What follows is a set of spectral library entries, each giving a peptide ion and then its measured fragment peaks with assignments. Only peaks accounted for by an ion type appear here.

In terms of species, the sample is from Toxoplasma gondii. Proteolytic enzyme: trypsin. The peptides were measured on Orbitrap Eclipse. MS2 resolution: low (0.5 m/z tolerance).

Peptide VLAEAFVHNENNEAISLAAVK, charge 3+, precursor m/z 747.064
120.1[354] <imm F>
147.1[246] <y1>
185.2[794] <a2>
213.1[471] <b2>
385.2[191] <a4>
413.2[365] <b4>
588.5[248] <y6>
701.6[244] <y7>
755.7[420] <y14 2+>
772.5[298] <y8>
878.7[230] <y16 2+>
914.4[324] <y17 2+>
978.9[195] <y18 2+>
1014.3[999] <y19 2+>
Assignment confidence: confident, 99%

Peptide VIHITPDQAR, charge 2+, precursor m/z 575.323
86.1[313] <imm L/I>
110.1[386] <imm H>
175.2[99] <y1>
185.2[147] <a2>
332.2[51] <b3-H2O>
350.3[506] <b3>
351.2[104] <b3 13C>
374.3[189] <y3>
460.4[131] <y8-H2O 2+>
463.3[80] <b4>
469.4[999] <y8 2+>
525.9[96] <y9 2+>
564.4[88] <b5>
566.5[205] <parent-H2O 2+>
586.4[288] <y5>
587.4[78] <y5 13C>
643.4[71] <b6-H2O>
687.4[800] <y6>
688.4[204] <y6 13C>
800.5[560] <y7>
801.5[199] <y7 13C>
937.6[178] <y8>
938.6[63] <y8 13C>
Assignment confidence: confident, 99%

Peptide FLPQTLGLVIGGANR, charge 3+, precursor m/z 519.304
120.1[995] <imm F>
175.1[407] <y1>
233.1[141] <a2>
360.2[148] <y3>
417.3[151] <y4>
474.3[999] <y5>
475.4[232] <y5 13C>
587.4[395] <y6 or b5>
648.4[149] <y13 2+>
686.5[247] <y7>
Assignment confidence: confident, 99%

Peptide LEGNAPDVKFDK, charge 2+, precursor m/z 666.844
129.1[206] <y1-H2O>
147.2[213] <y1>
215.1[826] <a2>
243.2[465] <b2>
262.1[167] <y2>
460.5[128] <y8 2+>
537.4[215] <y4>
546.1[185] <y10 2+>
564.4[176] <b6-H2O>
610.3[126] <y11 2+>
618.4[159] <y5-H2O>
680.4[130] <b7-NH3>
848.6[999] <y7>
849.5[441] <y7 13C>
919.6[238] <y8>
1090.7[469] <y10>
1091.7[351] <y10 13C>
Assignment confidence: confident, 99%